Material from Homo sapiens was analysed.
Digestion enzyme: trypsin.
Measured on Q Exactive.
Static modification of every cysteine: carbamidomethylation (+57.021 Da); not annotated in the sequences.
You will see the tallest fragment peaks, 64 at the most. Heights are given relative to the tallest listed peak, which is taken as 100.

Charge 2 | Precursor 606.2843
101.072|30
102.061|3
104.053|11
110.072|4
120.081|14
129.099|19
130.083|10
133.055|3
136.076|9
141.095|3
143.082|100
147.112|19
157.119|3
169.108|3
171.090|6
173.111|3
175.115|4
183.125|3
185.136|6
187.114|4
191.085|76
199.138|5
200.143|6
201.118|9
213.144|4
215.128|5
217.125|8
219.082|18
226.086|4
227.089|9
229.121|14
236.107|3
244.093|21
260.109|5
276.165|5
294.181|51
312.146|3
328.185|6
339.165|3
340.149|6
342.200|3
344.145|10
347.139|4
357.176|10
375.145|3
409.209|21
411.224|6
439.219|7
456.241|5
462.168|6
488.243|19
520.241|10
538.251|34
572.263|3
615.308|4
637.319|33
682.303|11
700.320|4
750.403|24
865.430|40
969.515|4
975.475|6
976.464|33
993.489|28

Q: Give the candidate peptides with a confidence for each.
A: SMQDLVEDFK 99%

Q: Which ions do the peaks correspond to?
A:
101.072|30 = imm Q
102.061|3 = ?
104.053|11 = imm M
110.072|4 = ?
120.081|14 = imm F
129.099|19 = ?
130.083|10 = ?
133.055|3 = ?
136.076|9 = ?
141.095|3 = ?
143.082|100 = ?
147.112|19 = y1
157.119|3 = ?
169.108|3 = ?
171.090|6 = ?
173.111|3 = ?
175.115|4 = ?
183.125|3 = ?
185.136|6 = ?
187.114|4 = ?
191.085|76 = a2
199.138|5 = ?
200.143|6 = ?
201.118|9 = ?
213.144|4 = ?
215.128|5 = ?
217.125|8 = ?
219.082|18 = b2
226.086|4 = ?
227.089|9 = ?
229.121|14 = ?
236.107|3 = ?
244.093|21 = int(QD)
260.109|5 = ?
276.165|5 = ?
294.181|51 = y2
312.146|3 = ?
328.185|6 = int(DLV)
339.165|3 = ?
340.149|6 = ?
342.200|3 = int(LVE)
344.145|10 = int(VED)
347.139|4 = b3
357.176|10 = int(QDL)
375.145|3 = ?
409.209|21 = y3
411.224|6 = ?
439.219|7 = ?
456.241|5 = ?
462.168|6 = b4
488.243|19 = y8-H2O 2+
520.241|10 = y4-H2O
538.251|34 = y4
572.263|3 = ?
615.308|4 = ?
637.319|33 = y5
682.303|11 = ?
700.320|4 = ?
750.403|24 = y6
865.430|40 = y7
969.515|4 = ?
975.475|6 = y8-H2O
976.464|33 = y8-NH3
993.489|28 = y8

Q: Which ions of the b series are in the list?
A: b2, b3 and b4.

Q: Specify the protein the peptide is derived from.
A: Keratin, type II cytoskeletal 2 oral (KRT76, Q01546), residues 261 to 270.